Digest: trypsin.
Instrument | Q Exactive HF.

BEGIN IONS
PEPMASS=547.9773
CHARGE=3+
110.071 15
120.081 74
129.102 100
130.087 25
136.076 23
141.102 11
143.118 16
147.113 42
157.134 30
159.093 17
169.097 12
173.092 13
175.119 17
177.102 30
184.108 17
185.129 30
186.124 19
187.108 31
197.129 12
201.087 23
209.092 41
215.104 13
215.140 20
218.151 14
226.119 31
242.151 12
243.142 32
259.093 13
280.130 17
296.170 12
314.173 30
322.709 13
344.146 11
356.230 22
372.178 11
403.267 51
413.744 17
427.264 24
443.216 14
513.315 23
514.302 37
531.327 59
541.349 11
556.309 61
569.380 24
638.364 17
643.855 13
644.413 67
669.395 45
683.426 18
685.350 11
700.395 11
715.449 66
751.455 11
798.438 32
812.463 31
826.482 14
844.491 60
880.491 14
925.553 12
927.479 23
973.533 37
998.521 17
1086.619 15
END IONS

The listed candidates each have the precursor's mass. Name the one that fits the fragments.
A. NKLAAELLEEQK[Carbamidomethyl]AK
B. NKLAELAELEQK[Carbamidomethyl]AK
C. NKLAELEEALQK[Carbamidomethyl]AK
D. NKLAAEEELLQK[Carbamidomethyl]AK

Result: C, NKLAELEEALQK[Carbamidomethyl]AK.

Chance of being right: 0.90
Fragment ions: 147.113 -> y1, 218.151 -> y2, 403.267 -> y3, 531.327 -> y4, 644.413 -> y5, 322.709 -> y5++, 715.449 -> y6, 844.491 -> y7, 973.533 -> y8, 1086.619 -> y9, 643.855 -> y11++, 700.395 -> y12++, 243.142 -> b2, 356.230 -> b3, 427.264 -> b4, 556.309 -> b5, 669.395 -> b6, 798.438 -> b7, 927.479 -> b8, 998.521 -> b9, 129.102 -> y1-H2O, 130.087 -> y1-NH3, 513.315 -> y4-H2O, 514.302 -> y4-NH3, 826.482 -> y7-H2O, 413.744 -> y7-H2O++, 226.119 -> b2-NH3, 157.134 -> int LA-CO, 173.092 -> int AE-CO, 185.129 -> int LA, 201.087 -> int AE, 242.151 -> int LQ, 259.093 -> int EE, 314.173 -> int LAE, 372.178 -> int ELE, 443.216 -> int AELE